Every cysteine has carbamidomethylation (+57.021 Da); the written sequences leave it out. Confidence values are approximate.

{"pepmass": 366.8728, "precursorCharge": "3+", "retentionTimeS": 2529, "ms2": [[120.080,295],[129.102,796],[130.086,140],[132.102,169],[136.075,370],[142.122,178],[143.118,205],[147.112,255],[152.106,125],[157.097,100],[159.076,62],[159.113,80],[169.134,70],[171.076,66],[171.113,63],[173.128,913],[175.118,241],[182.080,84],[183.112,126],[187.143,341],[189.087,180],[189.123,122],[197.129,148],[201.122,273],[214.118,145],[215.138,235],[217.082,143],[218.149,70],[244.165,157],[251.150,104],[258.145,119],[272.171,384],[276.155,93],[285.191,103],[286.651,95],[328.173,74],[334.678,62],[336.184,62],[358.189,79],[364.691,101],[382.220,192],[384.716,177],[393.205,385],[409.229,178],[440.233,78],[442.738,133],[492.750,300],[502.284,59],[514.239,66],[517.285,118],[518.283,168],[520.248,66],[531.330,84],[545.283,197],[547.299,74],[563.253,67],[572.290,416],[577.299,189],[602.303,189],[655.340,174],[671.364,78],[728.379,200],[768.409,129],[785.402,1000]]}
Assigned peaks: 136.075: Y immonium, 175.118: y1, 187.143: a2, 197.129: b2-H2O, 214.118: internal VGG, 215.138: b2, 258.145: internal TVG, 272.171: y2, 286.651: y4(2+), 336.184: y5(2+), 364.691: y6(2+), 393.205: y7(2+), 409.229: y3, 442.738: y8(2+), 572.290: y4, 671.364: y5, 728.379: y6, 785.402: y7
Best candidate: LTVGGVYHPR (99%)
Mods: none | Molecular formula: C50H79N15O13 | Precursor error: -1.5 ppm | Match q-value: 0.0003 | Protein match: Glutathione S-transferase 3, mitochondrial (Mgst3, G3HPP3) | Protein positions: 75-84 | Precursor neutral mass: 1097.597 Da | Order not fixed by the main ion series: L1-T2

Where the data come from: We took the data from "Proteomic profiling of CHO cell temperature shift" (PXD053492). In terms of species, the sample is from Cricetulus griseus. Recorded for this sample: strain: CHO-K1 (monoclonal antibody producing); material: cells; medium: SFM-II; treatment: temperature shift to 31 °C. Protein digestion was performed with trypsin. Instrument used: Orbitrap Eclipse. Fragmentation used: HCD.